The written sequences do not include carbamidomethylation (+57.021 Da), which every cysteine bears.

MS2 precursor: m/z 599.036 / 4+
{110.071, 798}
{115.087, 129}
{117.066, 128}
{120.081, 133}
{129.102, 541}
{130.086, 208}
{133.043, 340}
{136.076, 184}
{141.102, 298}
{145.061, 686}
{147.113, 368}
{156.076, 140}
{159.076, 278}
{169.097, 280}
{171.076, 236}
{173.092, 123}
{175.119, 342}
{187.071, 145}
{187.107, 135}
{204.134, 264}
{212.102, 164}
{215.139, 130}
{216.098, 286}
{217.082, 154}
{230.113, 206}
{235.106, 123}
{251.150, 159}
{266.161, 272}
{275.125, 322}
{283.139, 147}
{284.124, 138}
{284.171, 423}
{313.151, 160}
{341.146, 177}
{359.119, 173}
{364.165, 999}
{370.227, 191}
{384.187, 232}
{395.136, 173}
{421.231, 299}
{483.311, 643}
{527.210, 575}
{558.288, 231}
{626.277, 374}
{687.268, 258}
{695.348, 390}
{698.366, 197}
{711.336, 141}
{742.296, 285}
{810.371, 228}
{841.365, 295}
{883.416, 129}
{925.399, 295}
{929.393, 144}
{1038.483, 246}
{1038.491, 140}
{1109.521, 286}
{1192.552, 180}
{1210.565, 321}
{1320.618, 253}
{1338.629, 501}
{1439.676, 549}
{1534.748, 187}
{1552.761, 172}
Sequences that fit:
* SGAPAN(deam)GGEVLTGATAIDDHHHHK [90%]
Modifications: deamidation on N6; Formula: C100H153N33O36; Calculated monoisotopic mass: 2392.1156 Da; Backbone bonds with an ion: 18 of 23; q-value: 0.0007; Neutral mass: 2392.115 Da
Identified fragments: y1 147.113, y2 284.171, y3 421.231, y4 558.288, y5 695.348, y6 810.371, y7 925.399, y8 1038.483, y9 1109.521, y10 1210.565, y12 1338.629, y13 1439.676, y14 1552.761, b2 145.061, b3 216.098, b4 313.151, b5 384.187, b9 742.296, b10 841.365, y1-H2O 129.102, y1-NH3 130.086, y2-H2O 266.161, y10-H2O 1192.552, y12-H2O 1320.618, y13-H2O^2 711.336, y14-H2O 1534.748, a2 117.066, AP-CO internal 141.102, TG internal 159.076, AP internal 169.097, AT internal 173.092, AN(deam) internal 187.071, TGA-H2O internal 212.102, LT internal 215.139, TGA internal 230.113, HH internal 275.125, PAN(deam) internal 284.124, PAN(deam)G internal 341.146, N(deam)GGE internal 359.119, DHHH internal 527.210, Imm-H 110.071

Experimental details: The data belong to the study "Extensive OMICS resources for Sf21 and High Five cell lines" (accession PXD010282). Organisms in this study: Spodoptera frugiperda and Trichoplusia ni. Sample conditions: strain: Sf21; material: cells; extract: tryptic peptides, high pH reversed-phase prefractionated; method: MaxQuant Andromeda peak list, HCD FTMS. Cleavage enzyme: trypsin. Charge deconvolution was applied to those fragments whose charge was readable.